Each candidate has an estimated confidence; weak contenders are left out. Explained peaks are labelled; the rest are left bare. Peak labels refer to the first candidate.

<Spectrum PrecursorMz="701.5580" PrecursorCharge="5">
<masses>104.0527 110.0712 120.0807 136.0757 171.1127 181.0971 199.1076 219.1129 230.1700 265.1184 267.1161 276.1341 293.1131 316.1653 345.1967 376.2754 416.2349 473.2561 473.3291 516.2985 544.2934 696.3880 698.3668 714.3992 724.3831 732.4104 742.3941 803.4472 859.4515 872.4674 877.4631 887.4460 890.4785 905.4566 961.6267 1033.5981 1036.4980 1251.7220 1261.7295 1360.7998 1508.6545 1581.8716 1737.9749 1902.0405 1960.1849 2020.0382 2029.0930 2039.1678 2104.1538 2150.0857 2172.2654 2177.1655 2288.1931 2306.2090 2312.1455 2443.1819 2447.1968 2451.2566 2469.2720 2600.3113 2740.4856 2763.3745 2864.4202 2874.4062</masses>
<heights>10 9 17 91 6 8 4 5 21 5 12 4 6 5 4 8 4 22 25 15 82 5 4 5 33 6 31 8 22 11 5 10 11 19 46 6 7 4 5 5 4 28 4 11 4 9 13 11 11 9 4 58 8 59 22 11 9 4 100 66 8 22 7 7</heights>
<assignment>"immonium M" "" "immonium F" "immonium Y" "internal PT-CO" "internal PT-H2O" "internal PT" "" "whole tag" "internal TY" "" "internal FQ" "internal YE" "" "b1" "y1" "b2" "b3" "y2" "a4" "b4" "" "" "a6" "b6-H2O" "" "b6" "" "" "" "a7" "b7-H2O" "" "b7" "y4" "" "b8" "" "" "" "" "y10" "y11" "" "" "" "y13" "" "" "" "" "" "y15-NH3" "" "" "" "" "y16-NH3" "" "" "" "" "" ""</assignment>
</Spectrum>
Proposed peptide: (tmt)-DAGAPTYMYEFQYRPSFSSDMK(tmt)PK(tmt) (confidence 99%)
Molecular formula: C151[13C]12H242N33[15N]3O45S2
Precursor error: +0.8 ppm
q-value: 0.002
Protein match: Liver carboxylesterase 1 (CES1, P23141)
Taxon: Homo sapiens
Measured neutral mass: 3502.754 Da
Residues the ladder does not order: P5-T6, Y9-F11, Q12-Y13, P15-D20, M21-K22

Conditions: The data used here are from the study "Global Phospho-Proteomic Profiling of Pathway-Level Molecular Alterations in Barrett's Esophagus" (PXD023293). Source species: Homo sapiens. Experimental condition: material: esophageal biopsy; multiplexed: Barrett's esophagus, paired adjacent normal and non-Barrett's control biopsies. The enzyme used for digestion was trypsin. The data come from Q Exactive HF-X. These are deconvoluted peaks, so an ion of higher charge, the precursor included, can appear at its 1+ m/z.